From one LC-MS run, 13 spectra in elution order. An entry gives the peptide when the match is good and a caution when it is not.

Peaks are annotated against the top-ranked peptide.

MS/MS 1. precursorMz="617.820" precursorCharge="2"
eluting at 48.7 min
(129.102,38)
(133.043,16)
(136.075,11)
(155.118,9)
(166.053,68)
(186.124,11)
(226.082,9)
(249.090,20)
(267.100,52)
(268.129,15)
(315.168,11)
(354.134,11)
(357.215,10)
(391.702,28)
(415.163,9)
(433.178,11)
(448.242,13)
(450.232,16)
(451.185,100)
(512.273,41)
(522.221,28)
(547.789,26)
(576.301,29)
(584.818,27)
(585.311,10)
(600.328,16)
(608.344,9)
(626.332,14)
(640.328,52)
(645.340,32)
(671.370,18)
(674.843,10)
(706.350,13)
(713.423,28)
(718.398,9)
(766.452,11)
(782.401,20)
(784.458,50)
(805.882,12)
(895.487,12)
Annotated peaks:
166.053: y1+
267.100: y2+
354.134: y3+
451.185: y4+
522.221: y5+
706.350: y7+
186.124: b1+
315.168: b2+
600.328: b5+
713.423: b6+
357.215: b6++
784.458: b7+
249.090: y2-H2O+
433.178: y4-H2O+
512.273: b4-NH3+
766.452: b7-H2O+
Candidates: {"(+57.02)-KEITALAPSTM(+15.99)": "weak", "KE(+57.02)ITALAPSTM(+15.99)": "very weak", "K(+57.02)EITALAPSTM(+15.99)": "very weak"}
Localization is not certain.

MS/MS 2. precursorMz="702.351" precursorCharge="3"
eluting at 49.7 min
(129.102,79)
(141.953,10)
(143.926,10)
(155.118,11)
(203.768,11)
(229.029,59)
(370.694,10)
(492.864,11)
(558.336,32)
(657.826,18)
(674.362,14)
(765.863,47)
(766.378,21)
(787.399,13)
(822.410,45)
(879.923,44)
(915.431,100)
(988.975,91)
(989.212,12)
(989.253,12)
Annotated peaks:
558.336: y5+
787.399: y7+
657.826: y12++
765.863: y14++
822.410: y15++
879.923: y16++
915.431: y17++
988.975: y18++
Candidates: {"KFADLSEAANRN(+0.98)NDALRQA": "moderate", "KFADLSEAAN(+0.98)RNNDALRQA": "very weak"}
Localization is not certain.

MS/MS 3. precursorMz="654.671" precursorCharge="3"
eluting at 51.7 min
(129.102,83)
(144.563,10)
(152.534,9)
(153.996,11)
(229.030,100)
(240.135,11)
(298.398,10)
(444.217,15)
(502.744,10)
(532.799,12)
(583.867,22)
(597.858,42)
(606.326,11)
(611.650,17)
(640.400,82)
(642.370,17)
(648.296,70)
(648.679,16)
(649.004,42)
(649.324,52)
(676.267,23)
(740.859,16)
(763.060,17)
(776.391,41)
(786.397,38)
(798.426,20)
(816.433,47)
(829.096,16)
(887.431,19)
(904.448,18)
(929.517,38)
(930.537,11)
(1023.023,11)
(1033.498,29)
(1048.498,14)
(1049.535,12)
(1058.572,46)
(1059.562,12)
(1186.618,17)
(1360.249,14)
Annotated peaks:
648.296: y5+
776.391: y6+
904.448: y7+
1033.498: y8+
642.370: b5+
816.433: b7+
929.517: b8+
1058.572: b9+
1186.618: b10+
887.431: y7-NH3+
444.217: y7-NH3++
798.426: b7-H2O+
648.679: parent-H2O+++
649.004: parent-NH3+++
Candidates: {"SWRVISSIEQKTERNE": "strong"}
Mods: none
Matched intensity: 40%
Cleavages seen: 6 of 15
Order not shown by the fragments: S1-I5, T12-E16

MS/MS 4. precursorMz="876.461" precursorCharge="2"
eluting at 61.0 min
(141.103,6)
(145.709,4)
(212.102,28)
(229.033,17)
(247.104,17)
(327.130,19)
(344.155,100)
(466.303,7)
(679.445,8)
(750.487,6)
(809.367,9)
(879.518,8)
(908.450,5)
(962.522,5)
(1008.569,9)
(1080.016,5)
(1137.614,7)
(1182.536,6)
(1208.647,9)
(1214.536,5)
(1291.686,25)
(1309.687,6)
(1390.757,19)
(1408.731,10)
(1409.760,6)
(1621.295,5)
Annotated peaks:
247.104: y2+
344.155: y3+
679.445: b6+
750.487: b7+
879.518: b8+
1008.569: b9+
1137.614: b10+
1208.647: b11+
1309.687: b12+
327.130: y3-NH3+
466.303: b4-NH3+
1291.686: b12-H2O+
1390.757: b13-H2O+
212.102: internal-PN
Candidates: {"(+57.02)-KLIAPVAEEEATVPNN": "very weak", "K(+57.02)LIAPVAEEEATVPNN": "very weak"}
Localization is not certain.

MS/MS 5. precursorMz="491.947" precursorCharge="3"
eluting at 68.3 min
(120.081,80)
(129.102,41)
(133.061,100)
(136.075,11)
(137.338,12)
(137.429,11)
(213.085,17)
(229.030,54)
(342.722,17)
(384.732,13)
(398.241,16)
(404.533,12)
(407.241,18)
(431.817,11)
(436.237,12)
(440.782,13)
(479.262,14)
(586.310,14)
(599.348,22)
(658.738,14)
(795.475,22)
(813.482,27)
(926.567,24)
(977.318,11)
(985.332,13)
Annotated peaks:
133.061: y1+
599.348: b5+
813.482: b7+
407.241: b7++
926.567: b8+
795.475: b7-H2O+
398.241: b7-H2O++
Candidates: {"KK(+57.02)GDILTLLNSTN": "very weak", "KKGD(+57.02)ILTLLNSTN": "very weak"}
Localization is not certain.

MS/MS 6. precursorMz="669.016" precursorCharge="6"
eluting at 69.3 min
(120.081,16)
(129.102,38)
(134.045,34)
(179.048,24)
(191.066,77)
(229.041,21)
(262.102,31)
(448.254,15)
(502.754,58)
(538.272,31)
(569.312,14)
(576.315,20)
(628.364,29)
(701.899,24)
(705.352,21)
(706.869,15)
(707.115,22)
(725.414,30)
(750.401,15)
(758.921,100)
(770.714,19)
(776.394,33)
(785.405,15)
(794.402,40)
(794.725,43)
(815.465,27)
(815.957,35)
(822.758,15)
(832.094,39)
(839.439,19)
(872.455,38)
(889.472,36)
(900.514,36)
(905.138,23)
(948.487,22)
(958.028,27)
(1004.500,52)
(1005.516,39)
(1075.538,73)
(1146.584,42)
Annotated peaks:
628.364: y10++
701.899: y11++
758.921: y12++
815.465: y13++
900.514: y15++
958.028: y16++
905.138: y24+++
129.102: b2++
725.414: b6+
750.401: y12-NH3++
120.081: imm F
Candidates: {"KKIEPELDGSAQVTSHDASTN(+0.98)GLINFIKQQREARVQ": "strong"}
Mods: deamidation on N21
Matched intensity: 28%
Cleavages seen: 9 of 35
Order not shown by the fragments: I3-E6, L7-Q12, V13-T20, G22-L23, I27-Q36

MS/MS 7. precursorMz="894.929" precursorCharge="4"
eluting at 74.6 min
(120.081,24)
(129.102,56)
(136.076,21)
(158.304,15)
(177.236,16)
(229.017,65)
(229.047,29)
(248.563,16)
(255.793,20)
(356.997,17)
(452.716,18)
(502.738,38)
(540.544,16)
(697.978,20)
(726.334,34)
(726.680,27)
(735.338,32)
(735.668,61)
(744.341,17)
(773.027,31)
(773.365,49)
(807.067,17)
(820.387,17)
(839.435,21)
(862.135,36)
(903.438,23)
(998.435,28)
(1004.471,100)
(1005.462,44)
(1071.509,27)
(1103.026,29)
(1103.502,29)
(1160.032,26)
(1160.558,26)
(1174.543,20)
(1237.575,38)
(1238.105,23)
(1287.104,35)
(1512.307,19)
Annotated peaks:
1004.471: y9+
502.738: y9++
1160.558: y11+
820.387: b8+
735.338: b19+++
773.027: b20+++
120.081: imm F
136.076: imm Y
735.668: b19+++ iso1
773.365: b20+++ iso1
Candidates: {"KAASDLM(+15.99)SYC(+57.02)EQHARNDPLLVGVPASENPFKD as its M+1 isotope": "very weak", "KAASDLM(+15.99)SYC(+57.02)EQHARN(+0.98)DPLLVGVPASENPFKD": "very weak", "KAASDLM(+15.99)SYC(+57.02)EQ(+0.98)HARNDPLLVGVPASENPFKD": "very weak"}

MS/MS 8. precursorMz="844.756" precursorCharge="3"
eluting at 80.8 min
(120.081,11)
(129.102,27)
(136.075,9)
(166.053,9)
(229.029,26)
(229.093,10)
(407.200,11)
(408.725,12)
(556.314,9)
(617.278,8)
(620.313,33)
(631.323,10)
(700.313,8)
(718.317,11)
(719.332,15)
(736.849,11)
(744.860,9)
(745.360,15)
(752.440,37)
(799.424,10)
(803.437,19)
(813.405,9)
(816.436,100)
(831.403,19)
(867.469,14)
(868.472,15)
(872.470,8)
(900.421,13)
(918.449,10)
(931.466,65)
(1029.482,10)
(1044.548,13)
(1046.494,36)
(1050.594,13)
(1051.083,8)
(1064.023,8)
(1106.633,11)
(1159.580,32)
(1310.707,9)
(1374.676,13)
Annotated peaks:
166.053: y1+
407.200: y3+
620.313: y5+
816.436: y7+
408.725: y7++
931.466: y8+
1044.548: y9+
617.278: b6+
718.317: b7+
831.403: b8+
918.449: b9+
1046.494: b10+
1159.580: b11+
1374.676: b13+
744.860: b14++
752.440: y7-CH4SO+
799.424: y7-NH3+
867.469: y8-CH4SO+
700.313: b7-H2O+
813.405: b8-H2O+
900.421: b9-H2O+
1029.482: b10-NH3+
229.093: internal-NN
745.360: b14++ iso1
868.472: y8-CH4SO+ iso1
Candidates: {"KAC(+57.02)ADATLSQITNNIDPVGRIQM(+15.99)": "very strong"}
Mods: carbamidomethylation on C3 and oxidation on M23
Matched intensity: 73%
Cleavages seen: 13 of 22
Order not shown by the fragments: K1-A6, T12-N13, P17-V18, G19-R20, I21-Q22

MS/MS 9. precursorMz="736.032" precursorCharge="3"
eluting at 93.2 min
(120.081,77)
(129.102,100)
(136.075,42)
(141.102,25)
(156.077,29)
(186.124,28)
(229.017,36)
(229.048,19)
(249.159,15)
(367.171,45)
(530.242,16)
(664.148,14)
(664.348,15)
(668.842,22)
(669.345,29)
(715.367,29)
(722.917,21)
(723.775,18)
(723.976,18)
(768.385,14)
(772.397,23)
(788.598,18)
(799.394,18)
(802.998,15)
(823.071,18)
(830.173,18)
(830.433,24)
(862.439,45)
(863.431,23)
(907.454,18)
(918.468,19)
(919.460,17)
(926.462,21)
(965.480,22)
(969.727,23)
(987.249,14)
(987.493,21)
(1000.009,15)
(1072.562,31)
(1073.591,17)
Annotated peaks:
156.077: y1+
367.171: y3+
530.242: y4+
715.367: b6+
862.439: b7+
1072.562: b9+
141.102: b3-H2O++
830.433: b14-NH3++
120.081: imm F
136.075: imm Y
Candidates: {"KLGTEE(+57.02)FPLIDQTFYPNH": "very weak", "KLGTE(+57.02)EFPLIDQTFYPNH": "very weak", "(+57.02)-KLGTEEFPLIDQTFYPNH": "very weak", "K(+57.02)LGTEEFPLIDQTFYPNH": "very weak"}
Localization is not certain.

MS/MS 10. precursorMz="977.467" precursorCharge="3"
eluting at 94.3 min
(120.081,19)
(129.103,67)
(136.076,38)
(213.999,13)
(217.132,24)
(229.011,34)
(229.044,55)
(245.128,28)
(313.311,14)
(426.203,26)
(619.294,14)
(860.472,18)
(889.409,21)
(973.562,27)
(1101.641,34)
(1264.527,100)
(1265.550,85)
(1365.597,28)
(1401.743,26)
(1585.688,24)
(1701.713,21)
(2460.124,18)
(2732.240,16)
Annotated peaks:
426.203: y3+
889.409: y6+
1264.527: y9+
1365.597: y10+
1585.688: y12+
860.472: b7+
973.562: b8+
1101.641: b9+
1401.743: b12+
217.132: internal-PF-CO
245.128: internal-PF
120.081: imm F
136.076: imm Y
Candidates: {"KLIKDDFLQQN(+0.98)GYTPYDRFC(+57.02)PFY as its M+1 isotope": "strong"}
Mods: deamidation on N11 and carbamidomethylation on C20
Matched intensity: 55%
Cleavages seen: 9 of 22
Order not shown by the fragments: K1-F7, Q10-N11, P15-D17, R18-C20, P21-Y23

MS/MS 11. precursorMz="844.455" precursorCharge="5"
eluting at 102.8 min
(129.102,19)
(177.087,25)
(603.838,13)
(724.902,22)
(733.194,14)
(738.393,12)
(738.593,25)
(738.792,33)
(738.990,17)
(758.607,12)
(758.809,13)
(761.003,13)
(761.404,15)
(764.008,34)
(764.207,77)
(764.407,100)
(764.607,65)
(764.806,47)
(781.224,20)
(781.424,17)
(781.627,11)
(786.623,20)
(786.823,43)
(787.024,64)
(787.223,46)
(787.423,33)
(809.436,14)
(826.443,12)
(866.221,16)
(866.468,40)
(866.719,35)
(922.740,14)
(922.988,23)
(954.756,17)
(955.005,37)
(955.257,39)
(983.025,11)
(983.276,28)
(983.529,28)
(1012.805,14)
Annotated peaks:
177.087: y2+
603.838: b10++
724.902: b12++
Candidates: {"KH(+57.02)VPRAVFVDLEPTVIDEVRTGTYRQLFHPEQLITG": "very weak", "KHVPRAVFVD(+57.02)LEPTVIDEVRTGTYRQLFHPEQLITG": "very weak"}
Localization is not certain.

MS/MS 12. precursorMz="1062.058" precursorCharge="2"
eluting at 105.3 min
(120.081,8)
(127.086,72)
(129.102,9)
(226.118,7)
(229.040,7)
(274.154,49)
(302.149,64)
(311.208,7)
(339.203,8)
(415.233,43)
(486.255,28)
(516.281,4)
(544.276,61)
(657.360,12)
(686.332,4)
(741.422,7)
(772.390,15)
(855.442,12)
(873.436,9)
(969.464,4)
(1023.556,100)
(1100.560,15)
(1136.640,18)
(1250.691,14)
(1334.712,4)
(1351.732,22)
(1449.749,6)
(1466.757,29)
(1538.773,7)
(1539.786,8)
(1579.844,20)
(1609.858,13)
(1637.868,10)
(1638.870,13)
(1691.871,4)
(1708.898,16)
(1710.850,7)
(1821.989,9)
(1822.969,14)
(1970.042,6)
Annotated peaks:
486.255: y5+
741.422: y7+
1023.556: y10+
1136.640: y11+
1250.691: y12+
1351.732: y13+
1466.757: y14+
1579.844: y15+
1708.898: y16+
302.149: b2+
415.233: b3+
544.276: b4+
657.360: b5+
772.390: b6+
873.436: b7+
1100.560: b9+
1637.868: b14+
1334.712: y13-NH3+
1691.871: y16-NH3+
969.464: b8-H2O+
127.086: a1+
274.154: a2+
516.281: a4+
1609.858: a14+
226.118: internal-PAG
339.203: internal-PAGL
120.081: imm F
1638.870: b14+ iso1
Candidates: {"(+57.02)-PFLELDTNLPANRVPAGLE": "moderate"}

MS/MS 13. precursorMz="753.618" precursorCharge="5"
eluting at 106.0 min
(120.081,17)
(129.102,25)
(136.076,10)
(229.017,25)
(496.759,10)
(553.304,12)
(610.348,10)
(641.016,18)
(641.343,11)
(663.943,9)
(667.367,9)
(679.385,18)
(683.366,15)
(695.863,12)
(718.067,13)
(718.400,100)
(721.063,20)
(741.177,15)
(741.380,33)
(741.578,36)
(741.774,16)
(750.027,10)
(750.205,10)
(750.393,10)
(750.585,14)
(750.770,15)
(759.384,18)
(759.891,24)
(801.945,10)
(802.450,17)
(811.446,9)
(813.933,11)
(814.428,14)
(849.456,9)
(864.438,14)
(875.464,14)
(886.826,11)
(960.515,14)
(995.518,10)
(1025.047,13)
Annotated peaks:
875.464: y13++
960.515: y15++
683.366: y16+++
721.063: y17+++
886.826: y22+++
496.759: b8++
553.304: b9++
667.367: b11++
695.863: b12++
801.945: b14++
136.076: imm Y
802.450: b14++ iso1
Candidates: {"KDTTRYQVLLDGLVLQGLYQLLEPRM(+15.99)IVRC(+57.02)R as its M+1 isotope": "strong"}
Mods: oxidation on M26 and carbamidomethylation on C30
Matched intensity: 23%
Cleavages seen: 8 of 30
Order not shown by the fragments: K1-V8, L10-D11, L13-V14, G17-L18, Y19-R31

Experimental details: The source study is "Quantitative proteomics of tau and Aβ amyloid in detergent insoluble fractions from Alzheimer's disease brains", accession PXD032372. Species: Homo sapiens. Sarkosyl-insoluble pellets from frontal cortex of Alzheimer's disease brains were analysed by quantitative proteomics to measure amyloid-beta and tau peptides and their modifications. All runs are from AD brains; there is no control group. 1% sarkosyl extraction of frontal cortex, 100,000g pellet, trypsin or Lys-N digestion, stable isotope labelled standards, label-free LC-MS/MS on Orbitrap. The sample: material: frontal cortex; clinical group: Alzheimer's disease. The proteins were cleaved with Lys-N. For these measurements the instrument was Orbitrap Eclipse and fragmentation was done by HCD.